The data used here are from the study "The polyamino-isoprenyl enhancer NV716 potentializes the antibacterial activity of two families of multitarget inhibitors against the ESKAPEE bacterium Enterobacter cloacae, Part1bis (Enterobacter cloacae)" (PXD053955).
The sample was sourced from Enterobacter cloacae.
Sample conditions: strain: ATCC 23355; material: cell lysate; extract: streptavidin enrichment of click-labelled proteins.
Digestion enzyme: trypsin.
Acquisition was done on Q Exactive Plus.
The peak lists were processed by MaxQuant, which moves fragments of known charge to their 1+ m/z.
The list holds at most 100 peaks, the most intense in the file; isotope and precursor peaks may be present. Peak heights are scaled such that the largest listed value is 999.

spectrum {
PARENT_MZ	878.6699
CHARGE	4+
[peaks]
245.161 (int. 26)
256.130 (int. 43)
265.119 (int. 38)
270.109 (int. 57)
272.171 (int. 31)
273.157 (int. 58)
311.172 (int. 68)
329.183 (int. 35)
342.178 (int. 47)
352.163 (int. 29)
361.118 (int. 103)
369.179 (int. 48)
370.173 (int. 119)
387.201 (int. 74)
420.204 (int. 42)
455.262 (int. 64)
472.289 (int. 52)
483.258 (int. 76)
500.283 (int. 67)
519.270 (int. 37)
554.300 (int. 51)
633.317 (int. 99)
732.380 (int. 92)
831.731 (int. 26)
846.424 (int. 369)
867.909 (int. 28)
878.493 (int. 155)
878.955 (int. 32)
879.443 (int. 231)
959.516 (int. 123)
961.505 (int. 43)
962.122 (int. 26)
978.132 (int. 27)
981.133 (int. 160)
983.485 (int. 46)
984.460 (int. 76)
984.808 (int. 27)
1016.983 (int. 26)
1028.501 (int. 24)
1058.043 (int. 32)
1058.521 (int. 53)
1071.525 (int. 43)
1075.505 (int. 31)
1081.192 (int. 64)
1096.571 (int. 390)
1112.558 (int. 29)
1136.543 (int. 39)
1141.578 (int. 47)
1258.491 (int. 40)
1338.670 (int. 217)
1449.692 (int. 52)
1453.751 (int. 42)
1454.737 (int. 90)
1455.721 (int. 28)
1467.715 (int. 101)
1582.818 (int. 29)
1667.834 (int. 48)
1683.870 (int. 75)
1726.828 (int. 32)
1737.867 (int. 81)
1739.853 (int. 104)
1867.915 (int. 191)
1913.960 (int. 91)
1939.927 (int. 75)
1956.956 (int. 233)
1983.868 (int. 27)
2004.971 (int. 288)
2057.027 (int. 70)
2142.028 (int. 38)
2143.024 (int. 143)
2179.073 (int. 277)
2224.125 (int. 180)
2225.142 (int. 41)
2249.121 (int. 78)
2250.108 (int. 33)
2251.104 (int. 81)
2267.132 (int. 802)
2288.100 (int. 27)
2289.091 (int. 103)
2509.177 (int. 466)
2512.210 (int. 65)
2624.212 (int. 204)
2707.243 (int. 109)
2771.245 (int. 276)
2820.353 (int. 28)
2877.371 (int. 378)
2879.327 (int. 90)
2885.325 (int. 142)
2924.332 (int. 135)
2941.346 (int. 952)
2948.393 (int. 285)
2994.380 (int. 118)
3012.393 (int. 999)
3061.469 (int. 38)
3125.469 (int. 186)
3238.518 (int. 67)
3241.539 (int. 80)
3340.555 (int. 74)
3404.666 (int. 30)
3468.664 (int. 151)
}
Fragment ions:
a2	245.161
b2-NH3	256.130
b2	273.157
internal TNL-H2O	311.172
internal TNL	329.183
b3-NH3	370.173
b3	387.201
y3	420.204
a4	472.289
b4-NH3	483.258
b4	500.283
y4	519.270
b5-NH3	554.300
y5	633.317
y6	732.380
y7	846.424
y8	959.516
y25 3+	962.122
y26 3+	981.133
y19 2+	1071.525
y9	1096.571
y20-NH3 2+	1136.543
y12	1338.670
y13-H2O	1449.692
y13	1467.715
y15	1667.834
y17	1867.915
y18	2004.971
y19	2142.028
y20	2289.091
y22	2509.177
y23	2624.212
y24-CH4SO	2707.243
y24	2771.245
y26-CH4SO	2877.371
b26	2879.327
y26-NH3	2924.332
y26	2941.346
y27-CH4SO	2948.393
y27-H2O	2994.380
y27	3012.393
y28-CH4SO	3061.469
y28	3125.469
y30	3340.555
Candidate peptides: {"K(carb)TNLAGLM(ox)DGYFHHEASIEGGQHLNVNVMNR": 0.80, "(carb)-KTNLAGLM(ox)DGYFHHEASIEGGQHLNVNVMNR": 0.10}
Precursor neutral mass: 3510.650 Da